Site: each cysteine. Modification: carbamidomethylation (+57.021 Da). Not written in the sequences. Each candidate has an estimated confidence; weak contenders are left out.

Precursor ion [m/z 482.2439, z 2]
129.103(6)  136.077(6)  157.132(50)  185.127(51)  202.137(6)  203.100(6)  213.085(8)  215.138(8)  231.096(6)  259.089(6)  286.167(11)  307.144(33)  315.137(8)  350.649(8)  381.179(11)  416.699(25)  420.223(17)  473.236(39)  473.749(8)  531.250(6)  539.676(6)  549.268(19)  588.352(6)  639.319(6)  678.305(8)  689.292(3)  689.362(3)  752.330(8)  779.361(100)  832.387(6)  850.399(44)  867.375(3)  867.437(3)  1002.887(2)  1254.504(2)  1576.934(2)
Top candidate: LATEEICK (confidence 50%) / LATEELCK (confidence 50%)
Mass alone cannot separate the I and L versions.
Neutral mass: 962.473 Da
Peak identities (first sequence):
129.103(6) [y1-H2O]  136.077(6) [unknown]  157.132(50) [a2]  185.127(51) [b2]  202.137(6) [unknown]  203.100(6) [internal TE-CO]  213.085(8) [internal TE-H2O]  215.138(8) [unknown]  231.096(6) [internal TE]  259.089(6) [internal EE]  286.167(11) [unknown]  307.144(33) [y2]  315.137(8) [unknown]  350.649(8) [unknown]  381.179(11) [y6-H2O^2]  416.699(25) [y7-H2O^2]  420.223(17) [y3]  473.236(39) [p-H2O^2]  473.749(8) [unknown]  531.250(6) [y4-H2O]  539.676(6) [unknown]  549.268(19) [y4]  588.352(6) [unknown]  639.319(6) [unknown]  678.305(8) [y5]  689.292(3) [unknown]  689.362(3) [unknown]  752.330(8) [unknown]  779.361(100) [y6]  832.387(6) [y7-H2O]  850.399(44) [y7]  867.375(3) [unknown]  867.437(3) [unknown]  1002.887(2) [unknown]  1254.504(2) [unknown]  1576.934(2) [unknown]

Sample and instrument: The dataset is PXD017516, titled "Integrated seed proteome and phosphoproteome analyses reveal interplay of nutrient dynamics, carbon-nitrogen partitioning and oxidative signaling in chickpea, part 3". Organism of origin: Cicer arietinum. Peptides were generated by digestion with trypsin. Measurements were performed with TripleTOF 6600 as the instrument.